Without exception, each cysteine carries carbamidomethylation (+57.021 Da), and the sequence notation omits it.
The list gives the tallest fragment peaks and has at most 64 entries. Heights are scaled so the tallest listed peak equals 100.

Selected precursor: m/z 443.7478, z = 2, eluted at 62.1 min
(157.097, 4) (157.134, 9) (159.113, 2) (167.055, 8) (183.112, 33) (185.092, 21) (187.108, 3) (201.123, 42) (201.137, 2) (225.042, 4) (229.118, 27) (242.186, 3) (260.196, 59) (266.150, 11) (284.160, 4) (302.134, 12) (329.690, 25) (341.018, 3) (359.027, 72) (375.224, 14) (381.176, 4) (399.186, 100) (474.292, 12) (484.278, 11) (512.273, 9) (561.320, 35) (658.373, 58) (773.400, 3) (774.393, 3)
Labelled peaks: 157.097 -> int(PS-CO); 159.113 -> int(SV-CO); 185.092 -> int(PS); 187.108 -> int(SV); 201.123 -> a2+; 229.118 -> b2+; 242.186 -> y2-H2O+; 260.196 -> y2+; 266.150 -> int(PSV-H2O); 284.160 -> int(PSV); 302.134 -> int(SVD); 329.690 -> y6++; 375.224 -> y3+; 399.186 -> int(DPSV); 474.292 -> y4+; 484.278 -> a5+; 512.273 -> b5+; 561.320 -> y5+; 658.373 -> y6+; 773.400 -> y7+
Possible peptides:
1. LDPSVDLK | confident
Modified residues: none | Elemental formula: C39H67N9O14 | Precursor mass error: +0.3 ppm | Share of listed intensity explained: 77% | Backbone bonds with an ion: 6 of 7 | Measured neutral mass: 885.481 Da | Residues the ladder does not order: L7-K8

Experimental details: Proteolysis: trypsin. Data were collected on Q Exactive.